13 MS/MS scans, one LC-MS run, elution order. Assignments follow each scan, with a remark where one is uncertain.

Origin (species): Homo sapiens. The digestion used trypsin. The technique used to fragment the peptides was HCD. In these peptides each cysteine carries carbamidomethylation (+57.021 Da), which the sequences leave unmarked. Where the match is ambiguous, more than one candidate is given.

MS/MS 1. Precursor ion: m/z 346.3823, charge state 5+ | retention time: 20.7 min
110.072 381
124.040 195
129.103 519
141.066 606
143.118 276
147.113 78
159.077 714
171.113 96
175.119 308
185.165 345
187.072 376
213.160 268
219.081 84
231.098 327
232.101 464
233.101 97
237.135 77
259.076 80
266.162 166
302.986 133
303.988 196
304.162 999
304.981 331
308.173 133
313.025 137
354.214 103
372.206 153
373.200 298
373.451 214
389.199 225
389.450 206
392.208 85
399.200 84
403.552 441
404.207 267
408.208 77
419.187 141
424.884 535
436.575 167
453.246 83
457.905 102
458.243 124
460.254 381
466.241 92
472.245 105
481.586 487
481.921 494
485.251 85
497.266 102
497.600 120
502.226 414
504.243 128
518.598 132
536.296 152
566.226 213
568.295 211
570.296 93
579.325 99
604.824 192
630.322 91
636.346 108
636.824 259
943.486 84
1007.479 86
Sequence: VGEAVHKAELKM(ox)DER [very high, 99%]
Theoretical neutral mass: 1726.8672 Da
Bonds covered: 10 of 14
Observed mass: 1726.875 Da
Annotated peaks:
m/z 175.119: y1
m/z 304.162: y2
m/z 419.187: y3
m/z 566.226: y4
m/z 404.207: y6^2
m/z 1007.479: y8
m/z 504.243: y8^2
m/z 568.295: y9^2
m/z 636.824: y10^2
m/z 424.884: y10^3
m/z 457.905: y11^3
m/z 481.586: y12^3
m/z 518.598: b14^3
m/z 502.226: y4-64
m/z 630.322: y5-64
m/z 372.206: y6-64^2
m/z 943.486: y8-64
m/z 472.245: y8-64^2
m/z 536.296: y9-64^2
m/z 604.824: y10-64^2
m/z 129.103: a2
m/z 308.173: int AVH
m/z 466.241: int HKAE
m/z 110.072: H immonium
m/z 458.243: y11^3 iso1
m/z 481.921: y12^3 iso1

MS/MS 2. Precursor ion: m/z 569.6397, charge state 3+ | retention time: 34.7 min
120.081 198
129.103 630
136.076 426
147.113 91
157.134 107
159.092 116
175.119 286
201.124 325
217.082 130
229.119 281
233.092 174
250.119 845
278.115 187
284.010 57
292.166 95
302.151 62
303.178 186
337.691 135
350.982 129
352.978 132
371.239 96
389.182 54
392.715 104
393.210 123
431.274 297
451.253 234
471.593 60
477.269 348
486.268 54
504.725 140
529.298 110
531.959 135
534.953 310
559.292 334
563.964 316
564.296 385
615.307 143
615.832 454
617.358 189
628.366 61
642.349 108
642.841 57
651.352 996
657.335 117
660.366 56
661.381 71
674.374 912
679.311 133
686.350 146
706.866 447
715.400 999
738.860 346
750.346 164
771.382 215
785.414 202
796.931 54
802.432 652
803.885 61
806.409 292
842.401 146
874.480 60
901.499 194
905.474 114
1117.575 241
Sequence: NYKALSEVQGWKQR [very high, 99%]
Theoretical neutral mass: 1705.8900 Da
Bonds covered: 12 of 13
Observed mass: 1705.897 Da
Annotated peaks:
m/z 175.119: y1
m/z 303.178: y2
m/z 431.274: y3
m/z 617.358: y4
m/z 674.374: y5
m/z 337.691: y5^2
m/z 802.432: y6
m/z 901.499: y7
m/z 451.253: y7^2
m/z 1117.575: y9
m/z 559.292: y9^2
m/z 615.832: y10^2
m/z 651.352: y11^2
m/z 715.400: y12^2
m/z 477.269: y12^3
m/z 796.931: y13^2
m/z 278.115: b2
m/z 806.409: b7
m/z 905.474: b8
m/z 785.414: y6-17
m/z 393.210: y6-17^2
m/z 642.349: y11-18^2
m/z 642.841: y11-17^2
m/z 389.182: b3-17
m/z 250.119: a2
m/z 563.964: prec-17^3
m/z 201.124: int LS
m/z 217.082: int SE
m/z 229.119: int EV
m/z 292.166: int YK
m/z 136.076: Y immonium
m/z 159.092: W immonium
m/z 564.296: prec-17^3 iso1

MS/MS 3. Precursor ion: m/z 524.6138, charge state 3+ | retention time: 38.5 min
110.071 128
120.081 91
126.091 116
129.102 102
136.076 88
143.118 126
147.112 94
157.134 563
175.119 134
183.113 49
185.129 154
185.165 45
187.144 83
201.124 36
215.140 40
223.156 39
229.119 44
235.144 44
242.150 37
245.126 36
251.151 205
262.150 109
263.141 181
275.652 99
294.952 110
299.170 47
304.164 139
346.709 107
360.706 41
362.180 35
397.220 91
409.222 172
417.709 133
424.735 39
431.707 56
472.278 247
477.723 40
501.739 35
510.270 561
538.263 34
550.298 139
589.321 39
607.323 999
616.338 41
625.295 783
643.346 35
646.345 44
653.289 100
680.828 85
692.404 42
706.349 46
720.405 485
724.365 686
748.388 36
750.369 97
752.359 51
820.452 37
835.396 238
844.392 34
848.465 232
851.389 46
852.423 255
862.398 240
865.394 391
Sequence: HLEK(ac)GLQVDTFSR [moderate, 75%]; else (ac)-HLEKGLQVDTFSR [very low, 20%]
The doubt is over which residue is modified.
Observed mass: 1570.820 Da
Annotated peaks for the leading candidate:
m/z 175.119: y1
m/z 262.150: y2
m/z 409.222: y3
m/z 510.270: y4
m/z 625.295: y5
m/z 724.365: y6
m/z 852.423: y7
m/z 251.151: b2
m/z 550.298: b4
m/z 275.652: b4^2
m/z 607.323: b5
m/z 304.164: b5^2
m/z 720.405: b6
m/z 360.706: b6^2
m/z 848.465: b7
m/z 424.735: b7^2
m/z 245.126: y2-17
m/z 706.349: y6-18
m/z 835.396: y7-17
m/z 417.709: y7-18^2
m/z 362.180: b3-18
m/z 223.156: a2
m/z 242.150: int LQ
m/z 299.170: int GLQ
m/z 110.071: H immonium
m/z 120.081: F immonium
m/z 126.091: K(ac)-17 immonium
m/z 143.118: K(ac) immonium

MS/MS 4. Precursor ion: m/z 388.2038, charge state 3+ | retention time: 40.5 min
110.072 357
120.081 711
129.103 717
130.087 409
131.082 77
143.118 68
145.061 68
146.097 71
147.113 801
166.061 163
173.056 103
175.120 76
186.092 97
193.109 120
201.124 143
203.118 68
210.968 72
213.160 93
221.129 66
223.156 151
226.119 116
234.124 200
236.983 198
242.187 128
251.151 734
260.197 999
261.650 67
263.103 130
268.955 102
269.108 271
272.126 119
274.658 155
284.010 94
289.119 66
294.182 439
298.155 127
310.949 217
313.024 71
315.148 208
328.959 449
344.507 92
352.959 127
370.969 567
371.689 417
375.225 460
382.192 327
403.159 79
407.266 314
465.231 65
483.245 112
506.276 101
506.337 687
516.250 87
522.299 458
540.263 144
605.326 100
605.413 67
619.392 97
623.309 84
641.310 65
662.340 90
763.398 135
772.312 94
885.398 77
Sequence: LHMTGTFDLK [very high, 99%]
Theoretical neutral mass: 1161.5852 Da
Bonds covered: 7 of 9
Observed mass: 1161.590 Da
Annotated peaks:
m/z 147.113: y1
m/z 260.197: y2
m/z 375.225: y3
m/z 522.299: y4
m/z 261.650: y4^2
m/z 251.151: b2
m/z 382.192: b3
m/z 540.263: b5
m/z 641.310: b6
m/z 129.103: y1-18
m/z 130.087: y1-17
m/z 242.187: y2-18
m/z 605.326: y5-18
m/z 763.398: y7-18
m/z 516.250: y9-18^2
m/z 465.231: b4-18
m/z 885.398: b8-18
m/z 223.156: a2
m/z 263.103: int FD
m/z 269.108: int HM
m/z 110.072: H immonium
m/z 120.081: F immonium

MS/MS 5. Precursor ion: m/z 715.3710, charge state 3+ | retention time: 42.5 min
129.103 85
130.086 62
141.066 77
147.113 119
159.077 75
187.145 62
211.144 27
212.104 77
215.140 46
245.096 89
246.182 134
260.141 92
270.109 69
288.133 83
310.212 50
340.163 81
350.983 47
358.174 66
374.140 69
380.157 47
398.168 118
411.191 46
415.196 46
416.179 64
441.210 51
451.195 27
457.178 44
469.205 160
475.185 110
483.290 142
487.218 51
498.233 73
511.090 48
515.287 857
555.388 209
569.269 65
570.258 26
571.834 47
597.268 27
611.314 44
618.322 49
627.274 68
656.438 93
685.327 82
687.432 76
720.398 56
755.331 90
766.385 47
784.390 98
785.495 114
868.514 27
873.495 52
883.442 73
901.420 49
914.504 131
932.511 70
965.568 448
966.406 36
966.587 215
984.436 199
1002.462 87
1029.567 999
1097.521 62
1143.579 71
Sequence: GTEGAAGTGAQTLPM(ox)ETPLVVK [high, 90%]
Theoretical neutral mass: 2143.0831 Da
Bonds covered: 10 of 21
Observed mass: 2143.091 Da
Annotated peaks:
m/z 147.113: y1
m/z 246.182: y2
m/z 555.388: y5
m/z 656.438: y6
m/z 932.511: y8
m/z 1029.567: y9
m/z 515.287: y9^2
m/z 571.834: y10^2
m/z 159.077: b2
m/z 416.179: b5
m/z 487.218: b6
m/z 1002.462: b12
m/z 129.103: y1-18
m/z 130.086: y1-17
m/z 868.514: y8-64
m/z 914.504: y8-18
m/z 965.568: y9-64
m/z 483.290: y9-64^2
m/z 141.066: b2-18
m/z 270.109: b3-18
m/z 398.168: b5-18
m/z 469.205: b6-18
m/z 627.274: b8-18
m/z 755.331: b10-18
m/z 984.436: b12-18
m/z 1097.521: b13-18
m/z 187.145: int TL-28
m/z 211.144: int LP
m/z 215.140: int TL
m/z 245.096: int PM(ox)
m/z 310.212: int PLV
m/z 358.174: int TGAQ
m/z 374.140: int PM(ox)E
m/z 475.185: int PM(ox)ET
m/z 685.327: int PM(ox)ETPL

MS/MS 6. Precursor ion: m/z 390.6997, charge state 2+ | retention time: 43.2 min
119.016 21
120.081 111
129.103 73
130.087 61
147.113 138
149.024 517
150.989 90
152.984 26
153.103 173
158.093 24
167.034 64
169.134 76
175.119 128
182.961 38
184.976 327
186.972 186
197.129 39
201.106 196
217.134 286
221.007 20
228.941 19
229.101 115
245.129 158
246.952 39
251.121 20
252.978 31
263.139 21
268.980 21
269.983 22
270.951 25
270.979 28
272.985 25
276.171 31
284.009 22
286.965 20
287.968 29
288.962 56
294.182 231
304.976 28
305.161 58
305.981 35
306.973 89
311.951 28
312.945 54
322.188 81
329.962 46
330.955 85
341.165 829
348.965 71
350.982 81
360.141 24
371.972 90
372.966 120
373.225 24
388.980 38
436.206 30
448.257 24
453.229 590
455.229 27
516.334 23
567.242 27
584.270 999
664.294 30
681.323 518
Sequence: VPMMFR [very high, 99%]
Theoretical neutral mass: 779.3822 Da
Bonds covered: 5 of 5
Observed mass: 779.385 Da
Annotated peaks:
m/z 175.119: y1
m/z 322.188: y2
m/z 453.229: y3
m/z 584.270: y4
m/z 681.323: y5
m/z 341.165: y5^2
m/z 197.129: b2
m/z 158.093: y1-17
m/z 305.161: y2-17
m/z 436.206: y3-17
m/z 567.242: y4-17
m/z 664.294: y5-17
m/z 169.134: a2
m/z 201.106: int PM-28
m/z 229.101: int PM
m/z 360.141: int PMM
m/z 120.081: F immonium

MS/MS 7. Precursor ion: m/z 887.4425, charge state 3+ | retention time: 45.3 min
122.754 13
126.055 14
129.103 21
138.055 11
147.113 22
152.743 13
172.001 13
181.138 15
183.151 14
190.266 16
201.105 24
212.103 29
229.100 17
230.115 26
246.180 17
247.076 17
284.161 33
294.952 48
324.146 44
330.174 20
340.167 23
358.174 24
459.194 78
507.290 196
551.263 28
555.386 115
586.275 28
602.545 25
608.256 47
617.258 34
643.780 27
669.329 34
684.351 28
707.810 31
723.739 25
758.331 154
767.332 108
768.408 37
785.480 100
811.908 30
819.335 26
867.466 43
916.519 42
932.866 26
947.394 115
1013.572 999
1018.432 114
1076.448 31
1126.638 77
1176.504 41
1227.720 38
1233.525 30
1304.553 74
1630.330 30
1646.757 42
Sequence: MDERGTEGAAGTGAQTLPMETPLVVK picked at isotope +1 [high, 90%]
Theoretical neutral mass: 2658.2993 Da
Bonds covered: 15 of 25
Observed mass: 2659.306 Da (M+1 peak)
Annotated peaks:
m/z 147.113: y1
m/z 246.180: y2
m/z 555.386: y5
m/z 785.480: y7
m/z 916.519: y8
m/z 1013.572: y9
m/z 507.290: y9^2
m/z 1126.638: y10
m/z 1227.720: y11
m/z 247.076: b2
m/z 819.335: b7
m/z 947.394: b9
m/z 1018.432: b10
m/z 1176.504: b12
m/z 1233.525: b13
m/z 617.258: b13^2
m/z 1304.553: b14
m/z 767.332: b16^2
m/z 1646.757: b17
m/z 129.103: y1-18
m/z 608.256: b13-18^2
m/z 643.780: b14-18^2
m/z 707.810: b15-18^2
m/z 758.331: b16-18^2
m/z 201.105: int PM-28
m/z 212.103: int QT-18
m/z 229.100: int PM
m/z 230.115: int QT
m/z 358.174: int TGAQ
m/z 459.194: int PMET
m/z 669.329: int PMETPL

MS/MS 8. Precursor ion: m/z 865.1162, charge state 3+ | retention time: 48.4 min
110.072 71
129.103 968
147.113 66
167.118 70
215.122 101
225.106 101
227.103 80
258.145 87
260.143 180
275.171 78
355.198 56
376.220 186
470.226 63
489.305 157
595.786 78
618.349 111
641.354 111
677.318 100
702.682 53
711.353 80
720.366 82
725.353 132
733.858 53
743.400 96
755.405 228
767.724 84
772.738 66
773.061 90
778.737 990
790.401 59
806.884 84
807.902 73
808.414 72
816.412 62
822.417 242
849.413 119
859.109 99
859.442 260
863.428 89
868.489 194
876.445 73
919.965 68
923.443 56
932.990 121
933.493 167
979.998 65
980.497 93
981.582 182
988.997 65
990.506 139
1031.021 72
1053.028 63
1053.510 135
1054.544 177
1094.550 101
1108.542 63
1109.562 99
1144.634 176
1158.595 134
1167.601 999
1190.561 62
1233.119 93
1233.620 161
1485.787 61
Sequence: KMPEKDLHEGFHYIIHELTQK [very high, 99%]
Theoretical neutral mass: 2592.3159 Da
Bonds covered: 17 of 20
Observed mass: 2592.327 Da
Annotated peaks:
m/z 147.113: y1
m/z 275.171: y2
m/z 376.220: y3
m/z 489.305: y4
m/z 618.349: y5
m/z 755.405: y6
m/z 868.489: y7
m/z 981.582: y8
m/z 1144.634: y9
m/z 641.354: y10^2
m/z 1485.787: y12
m/z 743.400: y12^2
m/z 876.445: y14^2
m/z 932.990: y15^2
m/z 990.506: y16^2
m/z 1054.544: y17^2
m/z 1167.601: y19^2
m/z 778.737: y19^3
m/z 1233.119: y20^2
m/z 822.417: y20^3
m/z 260.143: b2
m/z 1108.542: b9
m/z 725.353: b12^2
m/z 806.884: b13^2
m/z 863.428: b14^2
m/z 919.965: b15^2
m/z 1053.028: b17^2
m/z 1109.562: b18^2
m/z 129.103: y1-18
m/z 258.145: y2-17
m/z 1158.595: y19-18^2
m/z 711.353: b6-18
m/z 859.109: prec-18^3
m/z 859.442: prec-17^3
m/z 227.103: int PE
m/z 355.198: int PEK
m/z 470.226: int PEKD
m/z 720.366: int PEKDLH
m/z 110.072: H immonium
m/z 933.493: y15^2 iso1
m/z 1233.620: y20^2 iso1

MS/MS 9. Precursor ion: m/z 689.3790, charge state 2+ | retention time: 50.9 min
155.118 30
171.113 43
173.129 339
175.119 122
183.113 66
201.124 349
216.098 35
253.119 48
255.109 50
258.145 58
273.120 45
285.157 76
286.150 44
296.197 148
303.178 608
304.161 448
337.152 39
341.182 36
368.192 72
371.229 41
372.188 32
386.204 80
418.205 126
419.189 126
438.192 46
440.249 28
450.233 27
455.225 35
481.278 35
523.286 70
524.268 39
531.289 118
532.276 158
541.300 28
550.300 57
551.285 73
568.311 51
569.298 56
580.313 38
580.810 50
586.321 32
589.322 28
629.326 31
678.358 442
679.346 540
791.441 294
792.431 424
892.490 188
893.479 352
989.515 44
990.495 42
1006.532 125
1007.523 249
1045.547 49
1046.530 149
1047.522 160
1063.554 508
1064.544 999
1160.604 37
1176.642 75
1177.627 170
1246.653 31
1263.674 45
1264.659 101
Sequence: LSIGNTLFIDQ(deam)R [high, 90%]
Theoretical neutral mass: 1376.7300 Da
Bonds covered: 11 of 11
Observed mass: 1376.743 Da
Annotated peaks:
m/z 175.119: y1
m/z 304.161: y2
m/z 419.189: y3
m/z 532.276: y4
m/z 679.346: y5
m/z 792.431: y6
m/z 893.479: y7
m/z 1007.523: y8
m/z 1064.544: y9
m/z 1177.627: y10
m/z 589.322: y10^2
m/z 1264.659: y11
m/z 201.124: b2
m/z 371.229: b4
m/z 586.321: b6
m/z 286.150: y2-18
m/z 989.515: y8-18
m/z 990.495: y8-17
m/z 1046.530: y9-18
m/z 1047.522: y9-17
m/z 524.268: y9-17^2
m/z 1160.604: y10-17
m/z 580.313: y10-18^2
m/z 580.810: y10-17^2
m/z 1246.653: y11-18
m/z 183.113: b2-18
m/z 296.197: b3-18
m/z 568.311: b6-18
m/z 569.298: b6-17
m/z 173.129: a2
m/z 171.113: int IG
m/z 216.098: int NT
m/z 255.109: int GNT-18
m/z 258.145: int SIG
m/z 273.120: int GNT
m/z 285.157: int IGN
m/z 372.188: int SIGN
m/z 386.204: int IGNT

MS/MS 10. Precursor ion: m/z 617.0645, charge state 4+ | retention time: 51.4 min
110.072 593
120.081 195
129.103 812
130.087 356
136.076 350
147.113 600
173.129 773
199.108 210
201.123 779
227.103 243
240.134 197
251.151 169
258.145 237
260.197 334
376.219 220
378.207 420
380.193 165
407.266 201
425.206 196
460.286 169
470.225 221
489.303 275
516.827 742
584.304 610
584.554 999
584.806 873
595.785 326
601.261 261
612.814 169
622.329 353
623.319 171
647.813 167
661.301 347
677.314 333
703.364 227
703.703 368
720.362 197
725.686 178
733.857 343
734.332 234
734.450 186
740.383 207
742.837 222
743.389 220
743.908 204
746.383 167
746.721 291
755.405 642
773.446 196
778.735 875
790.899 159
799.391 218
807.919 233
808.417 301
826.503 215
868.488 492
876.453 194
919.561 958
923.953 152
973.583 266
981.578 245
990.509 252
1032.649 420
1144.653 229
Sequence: MPEKDLHEGFHYIIHELTQK [very high, 99%]
Theoretical neutral mass: 2464.2209 Da
Bonds covered: 15 of 19
Observed mass: 2464.229 Da
Annotated peaks:
m/z 147.113: y1
m/z 376.219: y3
m/z 489.303: y4
m/z 755.405: y6
m/z 378.207: y6^2
m/z 868.488: y7
m/z 981.578: y8
m/z 743.389: y12^2
m/z 807.919: y13^2
m/z 876.453: y14^2
m/z 622.329: y15^3
m/z 990.509: y16^2
m/z 703.364: y17^3
m/z 746.383: y18^3
m/z 778.735: y19^3
m/z 584.304: y19^4
m/z 601.261: b5
m/z 661.301: b11^2
m/z 742.837: b12^2
m/z 129.103: y1-18
m/z 130.087: y1-17
m/z 258.145: y2-17
m/z 734.332: b12-17^2
m/z 612.814: prec-17^4
m/z 380.193: int LHE
m/z 470.225: int PEKD
m/z 110.072: H immonium
m/z 120.081: F immonium
m/z 136.076: Y immonium
m/z 584.554: y19^4 iso1
m/z 584.806: y19^4 iso2
m/z 703.703: y17^3 iso1
m/z 746.721: y18^3 iso1
m/z 808.417: y13^2 iso1

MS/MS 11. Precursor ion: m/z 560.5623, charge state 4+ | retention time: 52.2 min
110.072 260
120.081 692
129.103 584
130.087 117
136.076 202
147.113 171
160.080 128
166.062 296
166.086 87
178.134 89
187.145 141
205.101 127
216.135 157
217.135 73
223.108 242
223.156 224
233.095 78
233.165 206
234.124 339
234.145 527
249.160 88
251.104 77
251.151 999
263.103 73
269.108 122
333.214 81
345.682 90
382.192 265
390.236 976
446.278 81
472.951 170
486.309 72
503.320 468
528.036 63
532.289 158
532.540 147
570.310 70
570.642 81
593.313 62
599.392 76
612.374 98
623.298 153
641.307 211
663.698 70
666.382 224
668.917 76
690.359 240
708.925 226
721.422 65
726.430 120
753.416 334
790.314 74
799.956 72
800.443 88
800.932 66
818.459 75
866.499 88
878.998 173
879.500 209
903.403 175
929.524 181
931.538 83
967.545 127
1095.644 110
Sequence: LHMTGTFDLKKTLSYIGVSK [very high, 99%]
Theoretical neutral mass: 2238.2082 Da
Bonds covered: 18 of 19
Observed mass: 2238.220 Da
Annotated peaks:
m/z 147.113: y1
m/z 234.145: y2
m/z 333.214: y3
m/z 390.236: y4
m/z 503.320: y5
m/z 666.382: y6
m/z 753.416: y7
m/z 866.499: y8
m/z 967.545: y9
m/z 1095.644: y10
m/z 612.374: y11^2
m/z 668.917: y12^2
m/z 446.278: y12^3
m/z 726.430: y13^2
m/z 799.956: y14^2
m/z 878.998: y16^2
m/z 929.524: y17^2
m/z 663.698: y18^3
m/z 532.289: y19^4
m/z 251.151: b2
m/z 382.192: b3
m/z 641.307: b6
m/z 903.403: b8
m/z 129.103: y1-18
m/z 130.087: y1-17
m/z 216.135: y2-18
m/z 623.298: b6-18
m/z 223.156: a2
m/z 205.101: int MT-28
m/z 223.108: int SY-28
m/z 233.095: int MT
m/z 251.104: int SY
m/z 263.103: int FD
m/z 269.108: int HM
m/z 110.072: H immonium
m/z 120.081: F immonium
m/z 136.076: Y immonium
m/z 532.540: y19^4 iso1
m/z 879.500: y16^2 iso1

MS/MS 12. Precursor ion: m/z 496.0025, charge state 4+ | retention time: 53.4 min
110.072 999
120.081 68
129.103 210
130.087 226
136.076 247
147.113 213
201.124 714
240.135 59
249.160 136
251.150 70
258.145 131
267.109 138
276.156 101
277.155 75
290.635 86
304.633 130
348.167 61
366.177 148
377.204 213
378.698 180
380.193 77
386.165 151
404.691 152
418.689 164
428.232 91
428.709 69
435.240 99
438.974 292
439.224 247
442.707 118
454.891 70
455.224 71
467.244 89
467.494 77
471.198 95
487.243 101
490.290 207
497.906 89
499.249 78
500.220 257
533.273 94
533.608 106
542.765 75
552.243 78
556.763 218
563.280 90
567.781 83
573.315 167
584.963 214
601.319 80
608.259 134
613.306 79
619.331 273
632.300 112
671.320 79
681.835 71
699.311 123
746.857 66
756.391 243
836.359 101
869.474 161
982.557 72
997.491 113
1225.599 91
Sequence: DLHEGFHYIIHELTQ(deam)K [very high, 99%]
Theoretical neutral mass: 1979.9741 Da
Bonds covered: 14 of 15
Observed mass: 1979.981 Da
Annotated peaks:
m/z 147.113: y1
m/z 276.156: y2
m/z 377.204: y3
m/z 490.290: y4
m/z 619.331: y5
m/z 756.391: y6
m/z 378.698: y6^2
m/z 869.474: y7
m/z 435.240: y7^2
m/z 982.557: y8
m/z 573.315: y9^2
m/z 428.232: y10^3
m/z 584.963: y14^3
m/z 438.974: y14^4
m/z 467.244: y15^4
m/z 366.177: b3
m/z 552.243: b5
m/z 699.311: b6
m/z 418.689: b7^2
m/z 500.220: b8^2
m/z 556.763: b9^2
m/z 1225.599: b10
m/z 613.306: b10^2
m/z 681.835: b11^2
m/z 454.891: b11^3
m/z 497.906: b12^3
m/z 129.103: y1-18
m/z 130.087: y1-17
m/z 258.145: y2-18
m/z 601.319: y5-18
m/z 348.167: b3-18
m/z 201.124: a2
m/z 671.320: a6
m/z 249.160: int YI-28
m/z 251.150: int LH
m/z 267.109: int HE
m/z 277.155: int YI
m/z 380.193: int LHE
m/z 471.198: int HEGF
m/z 110.072: H immonium
m/z 120.081: F immonium
m/z 136.076: Y immonium
m/z 439.224: y14^4 iso1
m/z 455.224: b11^3 iso1
m/z 467.494: y15^4 iso1

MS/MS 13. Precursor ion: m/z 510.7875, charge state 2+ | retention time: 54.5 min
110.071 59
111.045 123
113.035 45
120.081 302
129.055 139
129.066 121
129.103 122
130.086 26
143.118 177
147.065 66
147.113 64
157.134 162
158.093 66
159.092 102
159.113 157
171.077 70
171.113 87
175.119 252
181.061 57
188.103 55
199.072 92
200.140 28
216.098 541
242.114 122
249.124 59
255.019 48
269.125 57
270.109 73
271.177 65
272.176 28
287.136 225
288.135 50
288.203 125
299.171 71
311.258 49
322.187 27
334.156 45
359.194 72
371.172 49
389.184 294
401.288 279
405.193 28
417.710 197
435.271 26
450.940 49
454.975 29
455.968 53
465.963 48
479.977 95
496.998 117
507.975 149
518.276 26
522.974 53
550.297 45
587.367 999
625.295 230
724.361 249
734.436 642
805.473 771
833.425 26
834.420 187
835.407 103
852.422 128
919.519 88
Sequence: TNAFWILR [very high, 99%]
Theoretical neutral mass: 1019.5553 Da
Bonds covered: 7 of 7
Observed mass: 1019.560 Da
Annotated peaks:
m/z 175.119: y1
m/z 288.203: y2
m/z 401.288: y3
m/z 587.367: y4
m/z 734.436: y5
m/z 805.473: y6
m/z 919.519: y7
m/z 216.098: b2
m/z 287.136: b3
m/z 158.093: y1-17
m/z 271.177: y2-17
m/z 199.072: b2-17
m/z 269.125: b3-18
m/z 270.109: b3-17
m/z 188.103: a2
m/z 334.156: int FW
m/z 405.193: int AFW
m/z 518.276: int AFWI
m/z 120.081: F immonium
m/z 159.092: W immonium